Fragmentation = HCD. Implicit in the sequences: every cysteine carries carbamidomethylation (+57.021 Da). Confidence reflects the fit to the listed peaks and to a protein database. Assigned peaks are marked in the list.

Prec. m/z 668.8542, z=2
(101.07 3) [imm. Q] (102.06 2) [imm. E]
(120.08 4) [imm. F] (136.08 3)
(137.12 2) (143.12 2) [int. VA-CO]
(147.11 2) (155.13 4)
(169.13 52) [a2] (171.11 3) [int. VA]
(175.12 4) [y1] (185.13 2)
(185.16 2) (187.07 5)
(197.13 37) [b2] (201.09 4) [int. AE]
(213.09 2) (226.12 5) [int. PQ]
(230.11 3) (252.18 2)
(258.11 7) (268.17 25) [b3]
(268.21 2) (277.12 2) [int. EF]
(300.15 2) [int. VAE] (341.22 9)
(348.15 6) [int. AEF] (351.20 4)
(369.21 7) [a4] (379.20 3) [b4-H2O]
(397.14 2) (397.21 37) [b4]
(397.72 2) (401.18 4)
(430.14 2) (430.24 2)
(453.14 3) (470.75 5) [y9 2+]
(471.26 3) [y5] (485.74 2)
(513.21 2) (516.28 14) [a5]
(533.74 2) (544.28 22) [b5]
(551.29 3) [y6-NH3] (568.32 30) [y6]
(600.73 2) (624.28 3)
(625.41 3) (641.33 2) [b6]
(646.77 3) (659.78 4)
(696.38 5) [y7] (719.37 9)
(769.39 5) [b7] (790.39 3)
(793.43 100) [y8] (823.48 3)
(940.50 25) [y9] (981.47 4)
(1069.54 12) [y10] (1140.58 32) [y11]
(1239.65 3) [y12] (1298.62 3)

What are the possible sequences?
#1 PVAEFPQPPGAAR [0.99]